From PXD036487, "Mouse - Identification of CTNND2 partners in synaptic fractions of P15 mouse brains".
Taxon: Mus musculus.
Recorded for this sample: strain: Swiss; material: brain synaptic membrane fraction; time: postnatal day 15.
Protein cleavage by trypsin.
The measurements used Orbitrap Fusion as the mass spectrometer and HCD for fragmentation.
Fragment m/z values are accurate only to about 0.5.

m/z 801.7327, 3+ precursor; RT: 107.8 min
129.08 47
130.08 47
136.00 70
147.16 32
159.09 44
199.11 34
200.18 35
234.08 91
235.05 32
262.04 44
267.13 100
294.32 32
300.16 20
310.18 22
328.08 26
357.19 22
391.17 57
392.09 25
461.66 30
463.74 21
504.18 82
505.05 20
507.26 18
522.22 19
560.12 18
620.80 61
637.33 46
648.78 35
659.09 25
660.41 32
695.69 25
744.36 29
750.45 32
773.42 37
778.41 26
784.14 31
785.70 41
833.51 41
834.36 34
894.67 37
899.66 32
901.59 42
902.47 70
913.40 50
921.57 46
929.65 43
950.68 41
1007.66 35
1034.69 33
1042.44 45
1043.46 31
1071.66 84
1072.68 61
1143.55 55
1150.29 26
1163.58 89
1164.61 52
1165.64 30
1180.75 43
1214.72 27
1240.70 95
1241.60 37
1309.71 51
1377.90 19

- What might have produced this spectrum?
  NFELFRNIEPTEYIDDLFK, 0.99

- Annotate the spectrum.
  1240.70 → y10
234.08 → a2
1163.58 → b9
1071.66 → y17 2+
504.18 → b4
136.00 → Imm-Y
620.80 → y10 2+
391.17 → b3
1143.55 → y9
1164.61 → b9 13C
913.40 → y7
129.08 → y1-H2O
637.33 → y5
921.57 → b7
1042.44 → y8
262.04 → b2
950.68 → y15 2+
1241.60 → y10 13C
1034.69 → b8
147.16 → y1
750.45 → y6
294.32 → y2
1043.46 → y8 13C
461.66 → b7 2+
505.05 → b4 13C
522.22 → y4

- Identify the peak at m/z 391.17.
  m/z 391.17, ion b3, the first 3 residues (NFE), charge 1+.

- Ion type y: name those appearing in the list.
  y1, y2, y4, y5, y6, y7, y8, y9, y10, y15 and y17.